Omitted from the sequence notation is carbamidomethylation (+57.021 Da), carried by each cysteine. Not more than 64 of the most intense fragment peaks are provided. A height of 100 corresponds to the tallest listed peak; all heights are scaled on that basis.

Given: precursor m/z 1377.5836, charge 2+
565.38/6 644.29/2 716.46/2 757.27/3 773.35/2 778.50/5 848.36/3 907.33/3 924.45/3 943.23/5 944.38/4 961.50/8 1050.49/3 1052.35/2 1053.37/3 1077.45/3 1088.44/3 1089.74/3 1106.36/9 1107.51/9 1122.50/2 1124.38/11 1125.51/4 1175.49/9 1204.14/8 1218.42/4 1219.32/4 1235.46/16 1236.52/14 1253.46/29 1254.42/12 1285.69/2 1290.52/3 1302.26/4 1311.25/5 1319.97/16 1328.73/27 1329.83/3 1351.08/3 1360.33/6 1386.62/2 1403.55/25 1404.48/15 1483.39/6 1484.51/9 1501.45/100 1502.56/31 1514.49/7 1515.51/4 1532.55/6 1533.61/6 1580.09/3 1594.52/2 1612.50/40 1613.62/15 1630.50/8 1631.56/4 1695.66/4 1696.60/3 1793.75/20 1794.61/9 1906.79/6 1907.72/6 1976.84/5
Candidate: ALYGESINLYEPNDS[Phospho]TENVDDSTK
Chance of being right: 50%
Alternatives: ALYGESINLYEPNDST[Phospho]ENVDDSTK, 50%
Peak assignments under the best match: 565.38 -> y5 | 716.46 -> b7-H2O | 778.50 -> y7 | 848.36 -> b8 | 907.33 -> y8 | 961.50 -> b9 | 1077.45 -> y10-H3PO4 | 1106.36 -> b10-H2O | 1107.51 -> b10-NH3 | 1124.38 -> b10 | 1125.51 -> b10 isotope | 1175.49 -> y10 | 1204.14 -> y21^2 | 1235.46 -> b11-H2O | 1253.46 -> b11 | 1254.42 -> b11 isotope | 1285.69 -> y22^2 | 1290.52 -> y11 | 1328.73 -> prec-H3PO4^2 | 1386.62 -> y12-H2O | 1403.55 -> y13-H3PO4 | 1483.39 -> y13-H2O | 1484.51 -> y13-NH3 | 1501.45 -> y13 | 1502.56 -> y13 isotope | 1532.55 -> y14-H3PO4 | 1533.61 -> y14-H3PO4 isotope | 1612.50 -> y14-H2O | 1613.62 -> y14-H2O isotope | 1630.50 -> y14 | 1631.56 -> y14 isotope | 1695.66 -> y15-H3PO4 | 1696.60 -> y15-H3PO4 isotope | 1793.75 -> y15 | 1794.61 -> y15 isotope | 1906.79 -> y16 | 1907.72 -> y16 isotope | 1976.84 -> b17

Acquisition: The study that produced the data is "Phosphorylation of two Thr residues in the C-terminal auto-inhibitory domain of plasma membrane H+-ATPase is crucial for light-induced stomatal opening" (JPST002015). The sample was sourced from Arabidopsis thaliana. Sample conditions: material: guard cell protoplasts; extract: phosphopeptides (HAMMOC enrichment). The peptides come from proteins digested with trypsin. Data were collected on LTQ Orbitrap. Expect fragment mass errors of up to 0.5 m/z.